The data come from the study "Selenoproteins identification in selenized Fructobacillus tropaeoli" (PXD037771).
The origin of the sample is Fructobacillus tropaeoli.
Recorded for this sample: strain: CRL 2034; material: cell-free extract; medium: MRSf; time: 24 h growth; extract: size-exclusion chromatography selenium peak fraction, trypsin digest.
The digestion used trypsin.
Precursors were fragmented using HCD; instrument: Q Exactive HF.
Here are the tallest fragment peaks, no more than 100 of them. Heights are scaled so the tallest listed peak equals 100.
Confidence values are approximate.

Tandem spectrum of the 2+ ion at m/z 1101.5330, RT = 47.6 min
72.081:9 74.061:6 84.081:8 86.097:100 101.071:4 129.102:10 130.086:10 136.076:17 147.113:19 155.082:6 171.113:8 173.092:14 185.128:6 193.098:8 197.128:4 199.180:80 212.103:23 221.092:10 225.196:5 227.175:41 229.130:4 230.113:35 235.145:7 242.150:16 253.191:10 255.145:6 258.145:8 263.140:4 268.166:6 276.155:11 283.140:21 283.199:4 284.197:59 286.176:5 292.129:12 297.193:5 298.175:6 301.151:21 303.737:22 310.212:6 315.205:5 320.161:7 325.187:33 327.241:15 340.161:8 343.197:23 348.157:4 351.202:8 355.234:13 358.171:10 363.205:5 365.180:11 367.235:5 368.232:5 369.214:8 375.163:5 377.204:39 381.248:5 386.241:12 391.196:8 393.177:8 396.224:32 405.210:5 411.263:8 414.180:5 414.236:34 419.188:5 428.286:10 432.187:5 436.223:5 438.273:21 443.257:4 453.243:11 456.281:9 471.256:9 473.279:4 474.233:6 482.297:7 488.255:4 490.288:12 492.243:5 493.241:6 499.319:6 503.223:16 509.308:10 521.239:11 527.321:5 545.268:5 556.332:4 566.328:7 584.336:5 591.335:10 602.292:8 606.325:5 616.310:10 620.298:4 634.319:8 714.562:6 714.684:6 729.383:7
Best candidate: LIGATAGYVGYDDNSNTLTEK
Est. probability: 99%
Modified residues: none; Molecular formula: C95H148N24O36; Theoretical neutral mass: 2201.0488 Da; Share of listed intensity explained: 56%; Backbone bonds with an ion: 11 of 20; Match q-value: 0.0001
Peak labels:
72.081: Imm-V
74.061: Imm-T
84.081: Imm-K-NH3
86.097: Imm-L/I
129.102: y1-H2O+
130.086: y1-NH3+
136.076: Imm-Y
147.113: y1+
199.180: a2+
212.103: internal-GAT-H2O
227.175: b2+
230.113: internal-GAT
242.150: internal-IGA
258.145: y2-H2O+
276.155: y2+
284.197: b3+
292.129: internal-AGY
301.151: internal-GATA
320.161: internal-GYV
327.241: a4+
343.197: internal-IGAT
355.234: b4+
377.204: y3+
391.196: internal-AGYV
393.177: internal-TAGY
428.286: a5+
438.273: b5-H2O+
456.281: b5+
490.288: y4+
509.308: b6-H2O+
527.321: b6+
566.328: b7-H2O+
584.336: b7+
591.335: y5+